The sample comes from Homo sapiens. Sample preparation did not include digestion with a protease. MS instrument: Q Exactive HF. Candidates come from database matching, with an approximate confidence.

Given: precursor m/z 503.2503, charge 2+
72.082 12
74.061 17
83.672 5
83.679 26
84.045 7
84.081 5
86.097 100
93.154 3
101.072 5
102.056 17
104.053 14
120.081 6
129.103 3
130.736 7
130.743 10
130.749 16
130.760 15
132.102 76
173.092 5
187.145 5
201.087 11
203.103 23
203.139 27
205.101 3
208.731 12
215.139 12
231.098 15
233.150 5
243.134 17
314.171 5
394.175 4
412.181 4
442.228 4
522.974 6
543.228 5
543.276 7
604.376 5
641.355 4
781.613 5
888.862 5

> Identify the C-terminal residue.
L/I (leucine or isoleucine).

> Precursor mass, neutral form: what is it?
Neutral mass: 1004.486 Da; formula: (m/z − 1.00728) × 2.

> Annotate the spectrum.
y1 at 132.102 | y2 at 203.139 | b2 at 243.134 | b3 at 314.171 | b4 at 442.228 | b5 at 543.276 | a2 at 215.139 | internal EA-CO at 173.092 | internal EA at 201.087 | immonium T at 74.061 | immonium E-H2O at 84.045 | immonium L/I at 86.097 | immonium Q at 101.072 | immonium E at 102.056 | immonium M at 104.053

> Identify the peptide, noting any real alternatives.
* IEAQTMEAL | confident

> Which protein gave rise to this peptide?
Ribosome-binding protein 1 (RRBP1, Q9P2E9), residues 1059 to 1067.

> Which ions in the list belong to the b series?
b2, b3, b4 and b5.